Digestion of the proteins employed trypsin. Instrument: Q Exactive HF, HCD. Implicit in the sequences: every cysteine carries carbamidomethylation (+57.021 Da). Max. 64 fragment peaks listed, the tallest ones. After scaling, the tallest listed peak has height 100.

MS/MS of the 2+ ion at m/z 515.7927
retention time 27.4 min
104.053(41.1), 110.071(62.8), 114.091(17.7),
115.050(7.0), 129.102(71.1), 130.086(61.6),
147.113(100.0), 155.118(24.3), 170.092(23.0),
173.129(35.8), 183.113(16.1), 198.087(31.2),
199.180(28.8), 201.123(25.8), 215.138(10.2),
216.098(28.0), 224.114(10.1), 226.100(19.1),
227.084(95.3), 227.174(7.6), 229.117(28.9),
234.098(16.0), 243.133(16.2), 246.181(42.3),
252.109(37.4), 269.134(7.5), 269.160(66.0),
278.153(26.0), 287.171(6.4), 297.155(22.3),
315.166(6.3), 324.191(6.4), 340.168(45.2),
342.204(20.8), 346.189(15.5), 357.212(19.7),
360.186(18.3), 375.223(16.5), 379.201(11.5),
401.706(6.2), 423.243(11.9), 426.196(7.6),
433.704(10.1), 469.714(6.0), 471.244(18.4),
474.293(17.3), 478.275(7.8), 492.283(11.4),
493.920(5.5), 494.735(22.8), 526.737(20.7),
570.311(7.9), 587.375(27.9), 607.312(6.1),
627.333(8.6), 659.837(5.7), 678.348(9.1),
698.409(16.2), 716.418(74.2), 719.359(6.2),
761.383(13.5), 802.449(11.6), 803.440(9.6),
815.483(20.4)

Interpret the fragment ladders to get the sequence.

Neutral precursor mass: 1029.571 Da, from m/z 515.7927 at charge 2+.

Beginning at water plus a proton (19.018), read the y ions from the C-terminus:
y1 147.113: +128.095 = K
y2 246.181: +99.068 = V
y3 375.223: +129.042 = E
y4 474.293: +99.070 = V
y5 587.375: +113.082 = L/I
y6 716.418: +129.043 = E
y7 815.483: +99.065 = V
MH+ - last y ion: 215.10 = perhaps N + T, or Q + S (order unknown)

b series, N-terminal end first, starting from the mass of a proton (1.007):
b(n) 115.050: +114.043 = possibly N, or G + G
b(n) 216.098: +101.048 = T
b(n) 315.166: +99.068 = V

These steps get as far as [114.043 Da]TVELVEVK, leaving the gaps open. L stands for leucine or isoleucine, which have the same mass.

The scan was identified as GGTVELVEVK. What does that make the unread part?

GG accounts for the 114.043 gap (calc. 114.043).
Its calculated mass is 1029.571 Da, and the precursor gives 1029.571.

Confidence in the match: 99%
Peak assignments: 147.113 -> y1 | 246.181 -> y2 | 375.223 -> y3 | 474.293 -> y4 | 587.375 -> y5 | 716.418 -> y6 | 815.483 -> y7 | 115.050 -> b2 | 216.098 -> b3 | 315.166 -> b4 | 129.102 -> y1-H2O | 130.086 -> y1-NH3 | 357.212 -> y3-H2O | 698.409 -> y6-H2O | 478.275 -> y9-H2O^2 | 198.087 -> b3-H2O | 297.155 -> b4-H2O | 426.196 -> b5-H2O | 287.171 -> a4 | 324.191 -> int VEL-H2O | 342.204 -> int VEL | 471.244 -> int ELVE